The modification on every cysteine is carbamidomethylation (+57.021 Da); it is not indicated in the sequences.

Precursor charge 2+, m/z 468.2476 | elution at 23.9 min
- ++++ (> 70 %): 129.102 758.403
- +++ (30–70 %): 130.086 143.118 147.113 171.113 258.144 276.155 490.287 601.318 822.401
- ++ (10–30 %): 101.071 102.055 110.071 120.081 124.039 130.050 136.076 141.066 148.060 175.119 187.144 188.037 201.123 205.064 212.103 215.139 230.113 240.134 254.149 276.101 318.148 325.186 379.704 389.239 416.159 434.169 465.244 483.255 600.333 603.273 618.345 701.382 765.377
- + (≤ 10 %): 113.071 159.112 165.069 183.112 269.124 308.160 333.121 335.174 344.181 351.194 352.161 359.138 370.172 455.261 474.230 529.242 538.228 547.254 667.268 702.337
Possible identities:
* LGM[+15.9949]QTLEK, 99%
Elemental formula: C39H70N10O14S; Calculated monoisotopic mass: 934.4794 Da; Explained intensity: 72%; Bonds covered: 7 of 7; Observed mass: 934.481 Da; Order not fixed by the main ion series: none
Identified fragments: 101.07 imm. Q | 102.06 imm. E | 129.10 y1-H2O | 130.09 y1-NH3 | 143.12 a2 | 147.11 y1 | 171.11 b2 | 187.14 TL-CO internal | 205.06 GM[+15.9949] internal | 212.10 QT-H2O internal | 215.14 TL internal | 230.11 QT internal | 254.15 b3-CH4SO | 258.14 y2-H2O | 276.10 M[+15.9949]Q internal | 276.16 y2 | 318.15 b3 | 333.12 GM[+15.9949]Q internal | 344.18 TLE internal | 389.24 y3 | 434.17 GM[+15.9949]QT internal | 483.26 b5-CH4SO | 490.29 y4 | 529.24 b5-H2O | 547.25 b5 | 600.33 y5-H2O | 601.32 y5-NH3 | 618.35 y5 | 701.38 y6-CH4SO | 758.40 y7-CH4SO | 765.38 y6 | 822.40 y7

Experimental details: Sample from Synechococcus elongatus PCC 7942 = FACHB-805. The sample: strain: PCC 7942; material: isolated thylakoid membranes; genotype: wild type; medium: BG11; treatment: growth light (40 µmol photons m-2 s-1); time: 14 days. Digest: trypsin. What were the spectra measured on? Q Exactive.